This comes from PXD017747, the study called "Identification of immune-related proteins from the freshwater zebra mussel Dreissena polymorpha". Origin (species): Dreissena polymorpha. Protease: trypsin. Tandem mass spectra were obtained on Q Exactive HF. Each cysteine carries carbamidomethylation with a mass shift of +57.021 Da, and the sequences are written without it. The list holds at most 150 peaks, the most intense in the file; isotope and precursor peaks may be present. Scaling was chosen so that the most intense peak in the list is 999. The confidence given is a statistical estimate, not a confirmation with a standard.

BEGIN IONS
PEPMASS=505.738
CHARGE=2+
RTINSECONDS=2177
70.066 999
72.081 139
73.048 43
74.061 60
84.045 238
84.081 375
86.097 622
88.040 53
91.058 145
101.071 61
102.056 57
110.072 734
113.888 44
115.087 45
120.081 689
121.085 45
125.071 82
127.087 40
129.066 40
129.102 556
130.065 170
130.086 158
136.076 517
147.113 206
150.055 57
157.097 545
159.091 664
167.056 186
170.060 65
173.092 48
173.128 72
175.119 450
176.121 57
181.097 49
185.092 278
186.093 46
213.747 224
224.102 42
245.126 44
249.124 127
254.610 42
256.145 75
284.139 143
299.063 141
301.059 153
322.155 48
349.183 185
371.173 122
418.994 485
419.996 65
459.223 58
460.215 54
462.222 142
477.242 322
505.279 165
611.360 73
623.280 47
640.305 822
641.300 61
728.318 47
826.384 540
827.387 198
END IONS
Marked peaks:
y1 +R 175.119
y3 +SS 349.183
y4 +Q 477.242
y5 +Y 640.305
y6 +W 826.384
y7++ +P 462.222
b2 +SP 185.092
b3 +W 371.173
y2-NH3 245.126
y4-NH3 460.215
y5-NH3 623.280
a2 157.097
internal PW-CO 256.145
internal PW 284.139
immonium P 70.066
immonium Q-NH3 84.045
immonium Q 101.071
immonium Y 136.076
immonium W 159.091
y1 13C 176.121
y6 13C 827.387
Sequence: SPWYQSSR (99%)
Mods: none; Chemical formula: C45H63N13O14; Share of listed intensity explained: 50%; Cleavages seen: 6 of 7; Source protein: Cadherin (DPMN_007529, A0A9D4MXI7); Specificity: one end was not made by the enzyme; Order not fixed by the main ion series: none